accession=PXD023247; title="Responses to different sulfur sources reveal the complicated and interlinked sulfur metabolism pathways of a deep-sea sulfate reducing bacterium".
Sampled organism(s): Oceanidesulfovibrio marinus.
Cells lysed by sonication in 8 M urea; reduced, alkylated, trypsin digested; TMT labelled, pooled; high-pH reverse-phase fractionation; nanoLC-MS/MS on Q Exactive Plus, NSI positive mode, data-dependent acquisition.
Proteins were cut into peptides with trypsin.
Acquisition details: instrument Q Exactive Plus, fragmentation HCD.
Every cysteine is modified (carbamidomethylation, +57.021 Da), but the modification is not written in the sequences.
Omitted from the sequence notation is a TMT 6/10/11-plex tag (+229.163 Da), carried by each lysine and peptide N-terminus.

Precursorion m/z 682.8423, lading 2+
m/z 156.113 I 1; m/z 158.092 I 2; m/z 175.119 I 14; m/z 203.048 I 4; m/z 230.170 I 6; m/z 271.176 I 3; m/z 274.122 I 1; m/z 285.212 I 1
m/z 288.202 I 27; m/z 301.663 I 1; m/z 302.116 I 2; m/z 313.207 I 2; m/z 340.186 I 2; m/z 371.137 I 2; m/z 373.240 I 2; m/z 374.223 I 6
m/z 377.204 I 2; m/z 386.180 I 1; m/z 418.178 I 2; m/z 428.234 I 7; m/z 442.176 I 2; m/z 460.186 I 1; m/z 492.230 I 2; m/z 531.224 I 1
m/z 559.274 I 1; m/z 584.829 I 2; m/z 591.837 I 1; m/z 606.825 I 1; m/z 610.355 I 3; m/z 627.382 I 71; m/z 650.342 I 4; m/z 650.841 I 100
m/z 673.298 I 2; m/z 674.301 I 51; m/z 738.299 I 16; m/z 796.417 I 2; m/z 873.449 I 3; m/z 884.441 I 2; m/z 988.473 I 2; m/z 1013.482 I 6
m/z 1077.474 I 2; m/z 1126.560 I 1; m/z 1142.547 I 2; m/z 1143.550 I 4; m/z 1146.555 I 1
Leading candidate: M(ox)DMDPLELR [firm]
Formula: C54[13C]4H98N13[15N]O19S2; Monoisotopic mass: 1363.6679 Da; Matched intensity: 87%; Bonds covered: 5 of 8; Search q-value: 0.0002; Precursor neutral mass: 1363.670 Da; Order not shown by the fragments: M3-D4, P5-E7
Ions assigned:
m/z 156.113 I 1 <none>; m/z 158.092 I 2 <y1-NH3>; m/z 175.119 I 14 <y1>; m/z 203.048 I 4 <none>; m/z 230.170 I 6 <whole tag>; m/z 271.176 I 3 <y2-NH3>; m/z 274.122 I 1 <none>; m/z 285.212 I 1 <none>
m/z 288.202 I 27 <y2>; m/z 301.663 I 1 <none>; m/z 302.116 I 2 <none>; m/z 313.207 I 2 <none>; m/z 340.186 I 2 <internal-PLE>; m/z 371.137 I 2 <none>; m/z 373.240 I 2 <none>; m/z 374.223 I 6 <none>
m/z 377.204 I 2 <b1>; m/z 386.180 I 1 <none>; m/z 418.178 I 2 <none>; m/z 428.234 I 7 <b2-CH4SO>; m/z 442.176 I 2 <none>; m/z 460.186 I 1 <none>; m/z 492.230 I 2 <b2>; m/z 531.224 I 1 <none>
m/z 559.274 I 1 <b3-CH4SO>; m/z 584.829 I 2 <none>; m/z 591.837 I 1 <none>; m/z 606.825 I 1 <none>; m/z 610.355 I 3 <y5-NH3>; m/z 627.382 I 71 <y5>; m/z 650.342 I 4 <none>; m/z 650.841 I 100 <parent-CH4SO²⁺>
m/z 673.298 I 2 <none>; m/z 674.301 I 51 <b4-CH4SO>; m/z 738.299 I 16 <b4>; m/z 796.417 I 2 <none>; m/z 873.449 I 3 <y7>; m/z 884.441 I 2 <b6-CH4SO>; m/z 988.473 I 2 <y8>; m/z 1013.482 I 6 <b7-CH4SO>
m/z 1077.474 I 2 <b7>; m/z 1126.560 I 1 <b8-CH4SO>; m/z 1142.547 I 2 <none>; m/z 1143.550 I 4 <none>; m/z 1146.555 I 1 <none>